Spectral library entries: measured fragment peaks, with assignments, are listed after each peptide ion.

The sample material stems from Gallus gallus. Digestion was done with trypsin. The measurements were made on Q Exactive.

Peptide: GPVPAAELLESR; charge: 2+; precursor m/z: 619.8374
#1 101.071	17
#2 110.072	13
#3 120.081	36
#4 127.087	31 <a2>
#5 129.097	19
#6 136.076	30
#7 141.099	18
#8 147.109	13
#9 155.083	73 <b2>
#10 157.101	11
#11 169.103	21
#12 173.129	57
#13 175.120	33 <y1>
#14 183.143	11
#15 187.110	11
#16 201.122	24
#17 205.098	11
#18 219.118	15
#19 226.149	14
#20 228.131	10
#21 233.114	13
#22 235.108	10
#23 240.127	10
#24 261.100	24
#25 338.182	12
#26 389.242	10
#27 493.266	31 <y9(2+)>
#28 504.277	10 <y4>
#29 602.332	32
#30 617.356	13 <y5>
#31 685.363	50
#32 731.377	13
#33 746.403	13 <y6>
#34 798.448	14
#35 817.442	30 <y7>
#36 872.474	11
#37 888.474	42 <y8>
#38 942.431	10
#39 985.531	100 <y9>
#40 1035.537	41
Confidence: 90%

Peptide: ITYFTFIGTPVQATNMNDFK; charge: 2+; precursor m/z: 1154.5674
#1 120.081	33 <imm F>
#2 129.101	12 <y1-H2O>
#3 136.076	47 <imm Y>
#4 138.055	9
#5 147.113	14 <y1>
#6 175.119	10
#7 197.113	20
#8 215.140	10 <b2>
#9 231.114	9 <FT-H2O internal>
#10 249.124	16 <FT internal>
#11 265.118	16 <TY internal>
#12 283.144	11
#13 294.180	16 <y2>
#14 325.187	16 <PVQ internal>
#15 344.196	10
#16 360.192	27 <b3-H2O>
#17 394.176	18 <TYF-H2O internal>
#18 412.187	19 <TYF internal>
#19 495.225	26
#20 513.239	14
#21 590.297	10
#22 608.307	16 <b5-H2O>
#23 624.281	9 <y11-NH3(2+)>
#24 626.317	11 <b5>
#25 642.291	17
#26 654.292	10 <y5>
#27 755.376	18 <b6-H2O>
#28 768.331	20 <y6>
#29 773.382	15 <b6>
#30 869.379	22 <y7>
#31 940.409	27 <y8>
#32 1051.450	16 <y9-NH3>
#33 1068.465	22 <y9>
#34 1247.557	17 <y11-NH3>
#35 1264.605	100 <y11>
#36 1365.636	22 <y12>
#37 1404.645	22 <y13-H2O>
#38 1422.664	82 <y13>
#39 1535.731	25 <y14>
#40 1682.798	14 <y15>
Confidence: 99%

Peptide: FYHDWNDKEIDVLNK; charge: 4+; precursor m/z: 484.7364
#1 110.075	23
#2 120.081	100 <imm F>
#3 129.101	55 <y1-H2O>
#4 130.075	20
#5 133.061	7
#6 136.076	18 <imm Y>
#7 143.118	12
#8 147.113	19 <y1>
#9 159.092	14 <imm W>
#10 175.119	9
#11 187.110	6
#12 197.129	5
#13 199.179	26
#14 209.092	8
#15 221.129	12
#16 226.122	17
#17 244.130	19 <y2-NH3>
#18 253.094	10 <HD internal>
#19 261.156	29 <y2>
#20 284.141	12
#21 301.130	12 <YH internal>
#22 371.203	5
#23 374.240	20 <y3>
#24 381.181	5
#25 399.218	7
#26 416.160	8
#27 448.200	11 <b3>
#28 463.195	5
#29 469.260	18
#30 473.308	9 <y4>
#31 588.337	6 <y5>
#32 609.754	5 <b9-NH3(2+)>
#33 618.259	6 <b9(2+)>
#34 732.314	5 <b11(2+)>
#35 739.405	5
#36 780.400	6
#37 786.352	6
#38 811.435	10
#39 945.552	13
#40 978.370	5 <b7>
Confidence: 99%

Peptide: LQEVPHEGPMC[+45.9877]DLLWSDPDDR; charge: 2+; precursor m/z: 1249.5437
#1 101.071	4 <imm Q>
#2 110.071	9 <imm H>
#3 126.055	4
#4 131.118	7
#5 136.076	9
#6 138.055	7
#7 147.113	6
#8 166.061	6
#9 168.066	4
#10 175.119	23 <y1>
#11 201.163	7
#12 207.124	10 <PH-CO internal>
#13 226.118	7
#14 235.119	32 <PH internal>
#15 242.150	22 <b2>
#16 249.159	9
#17 258.109	4 <QE internal>
#18 267.108	4 <HE internal>
#19 277.155	10
#20 290.146	36 <y2>
#21 301.188	4
#22 364.161	9 <PHE internal>
#23 371.193	35 <b3>
#24 390.239	9
#25 421.185	4 <PHEG internal>
#26 470.261	7 <b4>
#27 502.222	100 <y4>
#28 610.283	6
#29 833.408	11 <b7>
#30 890.356	13 <y7>
#31 966.392	12 <y16(2+)>
#32 1014.914	73 <y17(2+)>
#33 1116.526	16 <y9>
#34 1527.613	11
#35 1608.664	14 <y13>
#36 1665.656	26 <y14>
#37 1714.779	10
#38 1794.681	19 <y15>
#39 1944.937	9
#40 2028.774	23
Confidence: 99%